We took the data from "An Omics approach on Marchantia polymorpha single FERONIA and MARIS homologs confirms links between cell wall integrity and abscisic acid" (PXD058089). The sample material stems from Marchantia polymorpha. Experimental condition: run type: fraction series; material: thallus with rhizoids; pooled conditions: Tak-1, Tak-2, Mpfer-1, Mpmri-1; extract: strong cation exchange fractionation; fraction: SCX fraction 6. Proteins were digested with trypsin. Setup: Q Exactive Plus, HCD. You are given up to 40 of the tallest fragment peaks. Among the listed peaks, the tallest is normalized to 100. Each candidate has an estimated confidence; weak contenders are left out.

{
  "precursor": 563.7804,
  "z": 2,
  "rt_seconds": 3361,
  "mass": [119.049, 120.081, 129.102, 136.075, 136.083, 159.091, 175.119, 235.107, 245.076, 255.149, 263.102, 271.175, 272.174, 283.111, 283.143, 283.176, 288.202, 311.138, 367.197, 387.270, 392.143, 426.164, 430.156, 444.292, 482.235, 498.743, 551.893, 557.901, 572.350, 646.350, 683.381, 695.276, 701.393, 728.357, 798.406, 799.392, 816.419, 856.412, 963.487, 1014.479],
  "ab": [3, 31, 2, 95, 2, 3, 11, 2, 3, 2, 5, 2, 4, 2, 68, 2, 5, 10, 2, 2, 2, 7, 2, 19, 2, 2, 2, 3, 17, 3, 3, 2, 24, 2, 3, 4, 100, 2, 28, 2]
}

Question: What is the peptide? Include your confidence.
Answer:
#1 YFDEQGVIR, very strong, 99%

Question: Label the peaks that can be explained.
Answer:
120.08 → imm. F
136.08 → imm. Y
175.12 → y1
235.11 → internal FD-28
245.08 → internal DE
263.10 → internal FD
271.18 → y2-17
283.14 → a2
288.20 → y2
311.14 → b2
387.27 → y3
392.14 → internal FDE
426.16 → b3
430.16 → internal DEQG
444.29 → y4
572.35 → y5
683.38 → y6-18
701.39 → y6
798.41 → y7-18
799.39 → y7-17
816.42 → y7
963.49 → y8

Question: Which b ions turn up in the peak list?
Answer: b2 and b3.

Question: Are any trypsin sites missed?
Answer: None were missed.